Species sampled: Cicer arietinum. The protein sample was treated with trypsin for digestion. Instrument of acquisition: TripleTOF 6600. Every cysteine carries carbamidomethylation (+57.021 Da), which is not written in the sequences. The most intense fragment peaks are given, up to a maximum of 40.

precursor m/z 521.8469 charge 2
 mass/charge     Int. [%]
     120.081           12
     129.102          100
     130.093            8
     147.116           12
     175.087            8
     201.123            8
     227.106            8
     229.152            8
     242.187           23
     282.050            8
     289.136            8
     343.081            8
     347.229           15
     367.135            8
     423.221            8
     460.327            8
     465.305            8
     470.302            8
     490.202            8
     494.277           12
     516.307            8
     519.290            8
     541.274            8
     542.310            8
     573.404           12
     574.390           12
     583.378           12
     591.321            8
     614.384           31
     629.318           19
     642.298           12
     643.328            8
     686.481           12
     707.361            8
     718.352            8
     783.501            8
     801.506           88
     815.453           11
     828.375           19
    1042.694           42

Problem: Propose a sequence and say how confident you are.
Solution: LKDILLSLK
Estimated confidence: 0.99

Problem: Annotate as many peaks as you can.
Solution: y1-H2O at 129.102; y1 at 147.116; b2 at 242.187; y3 at 347.229; y8 2+ at 465.305; b4 at 470.302; y5 at 573.404; b5 at 583.378; y6 at 686.481; b7 at 783.501; y7 at 801.506; precursor at 1042.694

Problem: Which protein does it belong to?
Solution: NAD(P)H dehydrogenase (quinone) (LOC101499250, A0A1S2Z5R5), residues 172 to 180.